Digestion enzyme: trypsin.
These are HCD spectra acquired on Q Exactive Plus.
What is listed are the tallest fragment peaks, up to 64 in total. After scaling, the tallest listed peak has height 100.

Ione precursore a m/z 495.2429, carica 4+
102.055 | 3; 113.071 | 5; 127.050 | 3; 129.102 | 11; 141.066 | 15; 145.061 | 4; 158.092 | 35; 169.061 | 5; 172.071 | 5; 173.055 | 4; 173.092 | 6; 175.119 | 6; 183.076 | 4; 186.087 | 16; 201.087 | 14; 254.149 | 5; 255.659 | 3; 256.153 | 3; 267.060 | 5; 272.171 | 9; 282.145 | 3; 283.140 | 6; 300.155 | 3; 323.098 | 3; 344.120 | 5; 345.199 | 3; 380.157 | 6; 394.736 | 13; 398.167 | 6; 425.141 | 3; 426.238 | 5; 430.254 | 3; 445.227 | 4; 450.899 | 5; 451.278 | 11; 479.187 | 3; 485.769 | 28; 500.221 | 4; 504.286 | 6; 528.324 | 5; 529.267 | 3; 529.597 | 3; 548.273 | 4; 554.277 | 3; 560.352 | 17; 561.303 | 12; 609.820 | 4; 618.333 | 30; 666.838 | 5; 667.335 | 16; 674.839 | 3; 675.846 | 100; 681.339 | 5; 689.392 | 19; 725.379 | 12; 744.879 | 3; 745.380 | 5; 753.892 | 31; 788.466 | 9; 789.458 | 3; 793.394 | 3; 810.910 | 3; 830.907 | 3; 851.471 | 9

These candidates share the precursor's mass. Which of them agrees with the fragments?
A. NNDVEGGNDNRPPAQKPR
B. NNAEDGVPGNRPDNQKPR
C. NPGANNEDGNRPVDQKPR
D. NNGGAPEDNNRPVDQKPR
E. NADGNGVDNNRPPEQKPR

E
b and y ion matches: 4 for A, 3 for B, 3 for C, 3 for D and 14 for E.

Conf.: near certain, 99%
Peak assignments: y(1)+ at 175.12; y(2)+ at 272.17; y(4)+ at 528.32; y(7)+ at 851.47; y(7)++ at 426.24; y(8)++ at 504.29; y(9)++ at 561.30; y(10)++ at 618.33; y(11)++ at 675.85; y(11)+++ at 450.90; y(12)++ at 725.38; y(13)++ at 753.89; y(14)++ at 810.91; b(2)+ at 186.09; y(4)-NH3++ at 256.15; y(10)-NH3++ at 609.82; y(11)-H2O++ at 666.84; y(11)-NH3++ at 667.34; y(13)-H2O++ at 744.88; y(13)-NH3++ at 745.38; y(15)-NH3++ at 830.91; b(2)-NH3+ at 169.06; a(2)+ at 158.09; int DG-CO at 145.06; int GN at 172.07; int DG at 173.06; int DNN at 344.12; int DNNR at 500.22; immonium E at 102.06